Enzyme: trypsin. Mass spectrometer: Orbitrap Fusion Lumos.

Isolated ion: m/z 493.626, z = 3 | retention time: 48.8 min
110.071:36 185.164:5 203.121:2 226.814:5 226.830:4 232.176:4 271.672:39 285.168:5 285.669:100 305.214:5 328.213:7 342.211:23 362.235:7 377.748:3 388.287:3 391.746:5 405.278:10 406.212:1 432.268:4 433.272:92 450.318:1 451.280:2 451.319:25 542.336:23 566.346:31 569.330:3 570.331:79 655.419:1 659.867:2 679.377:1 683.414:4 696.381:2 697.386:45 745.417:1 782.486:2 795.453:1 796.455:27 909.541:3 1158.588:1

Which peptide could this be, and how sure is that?
[+304.2071]-GAHIVMDK[+304.2071]
Probability: 99%

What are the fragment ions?
b(3) 2+ 285.669, b(2) 433.272, b(3) 570.331, y(3) 697.386, imm. H 110.071, y(2) 566.346, y(4) 796.455, y(1) 451.319, b(4) 2+ 342.211, a(3) 542.336, a(2) 405.278, b(1) 362.235, b(5) 2+ 391.746, intact tag 305.214, b(4) 683.414, y(5) 909.541, b(5) 782.486, a(4) 655.419, y(3)-H2O 679.377

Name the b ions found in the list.
b1, b2, b3, b4 and b5.

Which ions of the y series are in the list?
y1, y2, y3, y4 and y5.

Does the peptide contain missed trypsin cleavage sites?
Zero missed sites.